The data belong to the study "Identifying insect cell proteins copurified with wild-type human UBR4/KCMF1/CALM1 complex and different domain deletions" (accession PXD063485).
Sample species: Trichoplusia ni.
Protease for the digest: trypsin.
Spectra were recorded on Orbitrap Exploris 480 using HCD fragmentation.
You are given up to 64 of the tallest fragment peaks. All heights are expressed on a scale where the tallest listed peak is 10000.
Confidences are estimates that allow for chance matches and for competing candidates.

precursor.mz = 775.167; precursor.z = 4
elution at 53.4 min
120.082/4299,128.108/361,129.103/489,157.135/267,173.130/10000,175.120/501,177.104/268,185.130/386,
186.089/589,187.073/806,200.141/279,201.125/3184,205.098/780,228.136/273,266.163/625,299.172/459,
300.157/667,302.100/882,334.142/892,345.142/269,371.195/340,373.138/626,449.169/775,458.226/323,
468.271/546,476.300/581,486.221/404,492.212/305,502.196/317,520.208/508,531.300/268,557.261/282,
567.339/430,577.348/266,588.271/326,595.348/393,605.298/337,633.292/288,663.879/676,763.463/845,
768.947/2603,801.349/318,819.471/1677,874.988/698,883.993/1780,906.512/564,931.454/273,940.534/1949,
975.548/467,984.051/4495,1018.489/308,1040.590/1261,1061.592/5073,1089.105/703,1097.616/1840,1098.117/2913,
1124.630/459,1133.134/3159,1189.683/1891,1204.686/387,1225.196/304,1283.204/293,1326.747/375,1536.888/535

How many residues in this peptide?
The peptide is 29 residues long.

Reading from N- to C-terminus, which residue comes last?
Arginine, written R.

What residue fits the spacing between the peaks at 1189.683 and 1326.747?
Subtraction gives 137.064, which matches the residue mass of histidine (H) (137.059).

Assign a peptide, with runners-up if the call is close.
SIFGEDALANLSIETPLHKPNSPVVGHVR (almost certain, 99%)

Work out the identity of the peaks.
120.082,Imm-F
157.135,int. AL-CO
173.130,a2
175.120,y1
177.104,int. FG-CO
185.130,int. AL
186.089,int. AN
187.073,int. GE
200.141,int. NL-CO
201.125,b2
205.098,int. FG
228.136,int. NL
266.163,int. HK
299.172,int. LAN
300.157,int. DAL
302.100,int. GED
334.142,int. FGE
371.195,int. DALA
373.138,int. GEDA
449.169,int. FGED
468.271,y4
476.300,int. PLHK
531.300,y10^2+
567.339,y5
595.348,y11^2+
663.879,y12^2+
763.463,y7
768.947,y14^2+
819.471,y15^2+
874.988,y16-H2O^2+
883.993,y16^2+
940.534,y17^2+
984.051,y18^2+
1018.489,b10
1040.590,y19^2+
1061.592,y10
1089.105,y20-NH3^2+
1097.616,y20^2+
1098.117,y20^2+ isotope
1124.630,y21-NH3^2+
1133.134,y21^2+
1189.683,y11
1225.196,y23^2+
1326.747,y12
1536.888,y14

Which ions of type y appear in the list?
y1, y4, y5, y7, y10, y11, y12, y14, y15, y16, y17, y18, y19, y20, y21 and y23.

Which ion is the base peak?
That's a2 at m/z 173.130, in other words the first 2 residues (SI), charge 1+, minus CO.

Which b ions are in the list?
b2 and b10.